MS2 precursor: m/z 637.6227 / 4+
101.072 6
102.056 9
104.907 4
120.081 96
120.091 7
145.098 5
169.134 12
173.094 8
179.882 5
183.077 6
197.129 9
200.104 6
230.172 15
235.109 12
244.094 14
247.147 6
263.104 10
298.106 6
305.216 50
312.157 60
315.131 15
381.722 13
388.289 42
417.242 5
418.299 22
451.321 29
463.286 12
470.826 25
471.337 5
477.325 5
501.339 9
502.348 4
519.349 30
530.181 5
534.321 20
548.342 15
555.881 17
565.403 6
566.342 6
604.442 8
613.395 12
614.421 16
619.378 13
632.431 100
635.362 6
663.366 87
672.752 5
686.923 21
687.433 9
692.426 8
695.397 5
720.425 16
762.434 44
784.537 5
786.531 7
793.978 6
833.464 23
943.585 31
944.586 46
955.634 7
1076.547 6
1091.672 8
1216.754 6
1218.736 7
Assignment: [+304.2071]-SAAEVAQDVFDAVGK[+304.2071]K[+304.2071]
Confidence in the match: 0.99
Modifications: a TMTpro tag on the N-terminus, a TMTpro tag on K15 and a TMTpro tag on K16 | Theoretical neutral mass: 2546.4526 Da | Share of listed intensity explained: 42% | Species: Mus musculus | Observed mass: 2546.462 Da | Residues the ladder does not order: S1-A2, A12-V13, G14-K15
Fragment ions:
451.321	y1
470.826	y3^2
555.881	y5^2
613.395	y6^2
686.923	y7^2
793.978	y9^2
463.286	b2
534.321	b3
663.366	b4
762.434	b5
833.464	b6
1076.547	b8
315.131	internal AQD
101.072	immonium Q
102.056	immonium E
120.081	immonium F
305.216	tag ion

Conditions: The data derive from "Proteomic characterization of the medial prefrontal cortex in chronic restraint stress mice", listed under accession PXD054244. Biological source: Mus musculus. Chronic restraint stress was used to model depression in mice, and proteins of the medial prefrontal cortex were compared between stressed and control mice by TMT-labelled quantitative proteomics. Differential proteins were analysed for functional enrichment, pointing to synaptic function, autophagy and Wnt2b/beta-catenin signalling. Sample conditions: material: medial prefrontal cortex. enzyme=trypsin. Measured on Orbitrap Fusion Lumos.